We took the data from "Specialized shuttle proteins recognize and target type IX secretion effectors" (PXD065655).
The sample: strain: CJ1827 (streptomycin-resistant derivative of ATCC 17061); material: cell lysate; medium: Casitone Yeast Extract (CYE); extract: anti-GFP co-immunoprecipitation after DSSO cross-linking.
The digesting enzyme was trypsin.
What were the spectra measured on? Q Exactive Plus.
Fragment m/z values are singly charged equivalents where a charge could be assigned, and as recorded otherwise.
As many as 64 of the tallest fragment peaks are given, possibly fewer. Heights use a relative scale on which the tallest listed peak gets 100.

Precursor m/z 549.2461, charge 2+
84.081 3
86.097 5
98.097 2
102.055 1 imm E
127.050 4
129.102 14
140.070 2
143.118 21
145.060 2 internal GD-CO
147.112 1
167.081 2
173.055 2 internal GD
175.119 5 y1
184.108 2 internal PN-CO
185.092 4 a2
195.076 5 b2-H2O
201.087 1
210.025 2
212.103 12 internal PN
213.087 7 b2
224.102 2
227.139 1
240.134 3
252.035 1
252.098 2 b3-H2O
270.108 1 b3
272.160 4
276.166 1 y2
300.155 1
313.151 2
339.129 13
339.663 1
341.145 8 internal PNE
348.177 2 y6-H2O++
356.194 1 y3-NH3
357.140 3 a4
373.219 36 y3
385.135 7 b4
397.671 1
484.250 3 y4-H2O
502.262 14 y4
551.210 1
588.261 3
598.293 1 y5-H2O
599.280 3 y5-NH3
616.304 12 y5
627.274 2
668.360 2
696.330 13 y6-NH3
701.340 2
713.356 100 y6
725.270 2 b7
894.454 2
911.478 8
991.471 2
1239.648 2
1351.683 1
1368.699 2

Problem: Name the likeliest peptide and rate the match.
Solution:
#1 [-17.0265]-QTGDPNEPTR 99%

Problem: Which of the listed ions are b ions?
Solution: b2, b3, b4 and b7.

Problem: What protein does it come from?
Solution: Type IX secretion system protein PorV domain-containing protein (SAMN05444388_101379, A0A1M5GEL9), residues 122 to 131 (shared; other genes: 2).